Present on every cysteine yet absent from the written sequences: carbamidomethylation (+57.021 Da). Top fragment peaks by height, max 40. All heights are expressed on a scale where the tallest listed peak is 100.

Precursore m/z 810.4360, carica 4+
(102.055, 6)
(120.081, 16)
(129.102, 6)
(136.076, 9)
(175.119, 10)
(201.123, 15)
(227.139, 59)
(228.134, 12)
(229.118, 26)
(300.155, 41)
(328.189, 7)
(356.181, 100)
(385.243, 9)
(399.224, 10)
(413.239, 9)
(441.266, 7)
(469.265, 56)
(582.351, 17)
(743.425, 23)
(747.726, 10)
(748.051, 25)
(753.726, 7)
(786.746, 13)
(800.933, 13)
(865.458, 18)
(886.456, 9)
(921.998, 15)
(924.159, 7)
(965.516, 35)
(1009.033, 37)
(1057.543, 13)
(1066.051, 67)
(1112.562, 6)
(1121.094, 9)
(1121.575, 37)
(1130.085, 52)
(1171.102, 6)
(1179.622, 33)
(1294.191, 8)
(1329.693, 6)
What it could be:
- [Formyl]-VVELLADIVQNSSLEDSQIEKERDVILR: 0.90
Monoisotopic mass: 3237.7093 Da | From protein: Cytochrome b-c1 complex subunit 1, mitochondrial (Uqcrc1, Q9CZ13) | Position in protein: 143-170 | Organism: Mus musculus | Observed mass: 3237.715 Da | Residues whose order the peaks leave open: V1-V2, A6-I8, S17-L27
Peak annotations: 102.055 imm(E) | 175.119 y1 | 201.123 internal SL | 227.139 b2 | 228.134 internal VQ | 229.118 internal VE | 300.155 internal LAD | 328.189 a3 | 356.181 b3 | 399.224 internal ADIV | 413.239 internal LLAD | 469.265 b4 | 582.351 b5 | 743.425 y12^2 | 753.726 y19^3 | 786.746 y20^3 | 800.933 y13^2 | 865.458 y14^2 | 886.456 y23^3 | 921.998 y15^2 | 924.159 y24^3 | 965.516 y16^2 | 1009.033 y17^2 | 1057.543 y18-NH3^2 | 1066.051 y18^2 | 1121.575 y19-NH3^2 | 1130.085 y19^2 | 1171.102 y20-NH3^2 | 1179.622 y20^2

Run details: organism=Mus musculus. Recorded for this sample: genotype: wild type; material: heart; extract: integral membrane fraction (carbonate-extracted); time: adult. The proteins had been digested by trypsin.